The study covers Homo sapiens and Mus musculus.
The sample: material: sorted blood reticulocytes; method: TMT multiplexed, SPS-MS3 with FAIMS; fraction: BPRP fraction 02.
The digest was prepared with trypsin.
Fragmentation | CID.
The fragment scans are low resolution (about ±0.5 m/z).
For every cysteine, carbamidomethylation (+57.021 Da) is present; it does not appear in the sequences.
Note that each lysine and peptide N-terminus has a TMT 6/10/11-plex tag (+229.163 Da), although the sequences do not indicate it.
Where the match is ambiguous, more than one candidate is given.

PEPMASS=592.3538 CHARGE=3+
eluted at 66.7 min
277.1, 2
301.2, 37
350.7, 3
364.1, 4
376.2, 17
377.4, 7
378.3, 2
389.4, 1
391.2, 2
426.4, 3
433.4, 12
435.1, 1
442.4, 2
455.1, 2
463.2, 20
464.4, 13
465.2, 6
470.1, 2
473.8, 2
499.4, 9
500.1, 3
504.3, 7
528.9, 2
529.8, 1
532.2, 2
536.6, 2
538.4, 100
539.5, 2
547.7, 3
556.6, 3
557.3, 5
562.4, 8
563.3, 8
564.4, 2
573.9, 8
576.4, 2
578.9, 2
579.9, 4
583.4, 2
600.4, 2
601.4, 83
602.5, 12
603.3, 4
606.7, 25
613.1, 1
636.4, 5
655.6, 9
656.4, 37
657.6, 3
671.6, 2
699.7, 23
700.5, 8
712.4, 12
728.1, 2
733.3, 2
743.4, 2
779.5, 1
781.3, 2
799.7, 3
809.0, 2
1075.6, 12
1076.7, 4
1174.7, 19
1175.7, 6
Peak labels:
- 376.2: y1+
- 433.4: y2+
- 504.3: y3+
- 601.4: y4+
- 350.7: y5++
- 532.2: y8++
- 712.4: b5+
- 1075.6: b8+
- 538.4: b8++
- 1174.7: b9+
- 636.4: b10++
- 583.4: y4-H2O+
- 391.2: b6-H2O++
- 578.9: b9-H2O++
- 301.2: a1+
- 602.5: y4+ M+1
- 1076.7: b8+ M+1
- 1175.7: b9+ M+1
Possible sequences:
  VLNGVSFEVPAGK (99%)
Mods: only the fixed ones
Formula: C76[13C]8H137N17[15N]2O22
Error: +0.1 ppm
Intensity explained: 57%
Precursor neutral mass: 1774.040 Da
Order taken from the database: V1-V5, S6-E8